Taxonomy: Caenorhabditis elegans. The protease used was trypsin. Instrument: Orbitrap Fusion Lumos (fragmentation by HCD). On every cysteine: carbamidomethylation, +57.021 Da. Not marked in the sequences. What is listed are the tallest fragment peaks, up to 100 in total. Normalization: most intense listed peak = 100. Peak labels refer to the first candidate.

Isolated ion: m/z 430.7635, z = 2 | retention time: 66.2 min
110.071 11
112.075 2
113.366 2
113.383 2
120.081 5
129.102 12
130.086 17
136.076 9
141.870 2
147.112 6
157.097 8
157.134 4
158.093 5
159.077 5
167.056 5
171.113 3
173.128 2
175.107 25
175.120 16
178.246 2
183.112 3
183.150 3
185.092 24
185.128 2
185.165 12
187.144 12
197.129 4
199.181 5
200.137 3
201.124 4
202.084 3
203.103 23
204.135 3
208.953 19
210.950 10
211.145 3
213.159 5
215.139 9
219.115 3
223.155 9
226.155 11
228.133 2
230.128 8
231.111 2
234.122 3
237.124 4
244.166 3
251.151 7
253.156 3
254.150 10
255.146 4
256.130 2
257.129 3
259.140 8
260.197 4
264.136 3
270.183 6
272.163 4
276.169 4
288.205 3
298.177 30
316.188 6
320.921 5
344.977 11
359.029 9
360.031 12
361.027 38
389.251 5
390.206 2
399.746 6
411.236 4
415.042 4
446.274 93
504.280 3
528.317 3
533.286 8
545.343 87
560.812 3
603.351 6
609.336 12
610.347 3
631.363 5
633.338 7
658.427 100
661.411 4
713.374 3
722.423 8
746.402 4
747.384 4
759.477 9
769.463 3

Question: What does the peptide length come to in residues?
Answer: Residue count: 8.

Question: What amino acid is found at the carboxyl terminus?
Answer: R, that is, arginine.

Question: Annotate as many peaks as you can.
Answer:
  175.120 y(1)
  276.169 y(2)
  389.251 y(3)
  446.274 y(4)
  545.343 y(5)
  658.427 y(6)
  759.477 y(7)
  203.103 b(2)
  316.188 b(3)
  158.093 y(1)-NH3
  259.140 y(2)-NH3
  528.317 y(5)-NH3
  185.092 b(2)-H2O
  298.177 b(3)-H2O
  175.107 a(2)
  129.102 internal VG-CO
  157.097 internal VG
  171.113 internal GL
  185.165 internal LV-CO
  187.144 internal TL-CO
  197.129 internal TL-H2O
  213.159 internal LV
  215.139 internal TL
  254.150 internal GLT-H2O
  270.183 internal LVG
  272.163 internal GLT

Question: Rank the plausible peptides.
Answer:
  TTLVGLTR - near certain, 99%